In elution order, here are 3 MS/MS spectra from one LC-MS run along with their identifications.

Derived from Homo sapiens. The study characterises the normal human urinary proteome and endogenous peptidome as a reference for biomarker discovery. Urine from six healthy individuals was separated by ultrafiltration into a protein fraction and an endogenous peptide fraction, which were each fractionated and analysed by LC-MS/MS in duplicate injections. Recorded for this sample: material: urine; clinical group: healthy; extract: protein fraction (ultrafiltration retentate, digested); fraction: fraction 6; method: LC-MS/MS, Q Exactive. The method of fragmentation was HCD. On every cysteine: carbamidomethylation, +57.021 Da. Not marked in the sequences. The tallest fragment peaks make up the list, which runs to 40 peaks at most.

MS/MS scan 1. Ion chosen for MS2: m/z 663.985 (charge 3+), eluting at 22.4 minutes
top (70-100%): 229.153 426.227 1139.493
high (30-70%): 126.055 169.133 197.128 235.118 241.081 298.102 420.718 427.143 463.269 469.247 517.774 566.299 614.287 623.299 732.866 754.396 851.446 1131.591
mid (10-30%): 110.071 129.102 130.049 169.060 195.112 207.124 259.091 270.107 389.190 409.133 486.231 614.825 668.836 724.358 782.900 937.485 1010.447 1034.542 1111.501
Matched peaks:
- y2, 229.153
- y4, 463.269
- y7, 754.396
- y8, 851.446
- y8++, 426.227
- y12++, 668.836
- y13++, 732.866
- b2, 169.060
- b3, 298.102
- b4, 427.143
- b9, 1010.447
- b10, 1139.493
- y13-NH3++, 724.358
- b4-H2O, 409.133
- a3, 270.107
- a10, 1111.501
- int(PP), 195.112
- int(HP-CO), 207.124
- int(HP), 235.118
- int(EE-H2O), 241.081
- int(EE), 259.091
- int(PPGH), 389.190
- int(ERAE), 486.231
- int(PPGHPH), 623.299
- immonium H, 110.071
Proposed sequence: (pyro)-QGEEVQERAEPPGHPHPL (high, 99%)
Modifications: cyclisation to pyroglutamate on the N-terminus; Protein's organism: Homo sapiens; Measured neutral mass: 1988.933 Da

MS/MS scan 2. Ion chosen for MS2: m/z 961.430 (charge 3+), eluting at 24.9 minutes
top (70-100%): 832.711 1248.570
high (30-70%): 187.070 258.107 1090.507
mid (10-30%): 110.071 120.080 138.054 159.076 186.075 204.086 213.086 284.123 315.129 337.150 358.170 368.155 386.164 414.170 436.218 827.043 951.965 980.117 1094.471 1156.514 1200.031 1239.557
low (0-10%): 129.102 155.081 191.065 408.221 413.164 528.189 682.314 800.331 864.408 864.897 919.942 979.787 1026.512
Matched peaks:
- y5, 414.170
- y8, 800.331
- y17++, 864.408
- y23++, 1200.031
- y24++, 1248.570
- b2, 187.070
- b3, 258.107
- b4, 315.129
- b5, 386.164
- y24-H2O++, 1239.557
- b5-H2O, 368.155
- a2, 159.076
- a5, 358.170
- int(PG), 155.081
- int(PGE), 284.123
- int(PGEE), 413.164
- int(PGEED), 528.189
- immonium H, 110.071
Proposed sequence: GEAGAPGEEDIQGPTKADTEKWAEGGGHS with an M+1 precursor (fairly high, 85%)
Modifications: none; Protein's organism: Homo sapiens; Measured neutral mass: 2881.268 Da (M+1 peak)

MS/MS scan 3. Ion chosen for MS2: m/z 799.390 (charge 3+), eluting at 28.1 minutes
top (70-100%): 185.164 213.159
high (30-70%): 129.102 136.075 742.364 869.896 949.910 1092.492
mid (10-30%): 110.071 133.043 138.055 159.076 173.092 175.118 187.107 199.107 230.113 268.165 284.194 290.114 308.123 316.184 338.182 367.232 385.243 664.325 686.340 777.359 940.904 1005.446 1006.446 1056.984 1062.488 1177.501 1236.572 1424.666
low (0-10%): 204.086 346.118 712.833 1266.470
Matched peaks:
- y6, 664.325
- y11, 1236.572
- y13, 1424.666
- y13++, 712.833
- y14++, 777.359
- y16++, 869.896
- y17++, 949.910
- y18++, 1006.446
- y19++, 1056.984
- y20++, 1092.492
- b2, 213.159
- b3, 284.194
- b4, 385.243
- y17-H2O++, 940.904
- b4-H2O, 367.232
- a2, 185.164
- int(AT), 173.092
- int(CGQ), 346.118
- immonium C(cam), 133.043
Proposed sequence: VLATLCGQESTDTERAPGKDTF (fairly high, 90%)
Modifications: only the fixed ones; Protein's organism: Homo sapiens; Measured neutral mass: 2395.148 Da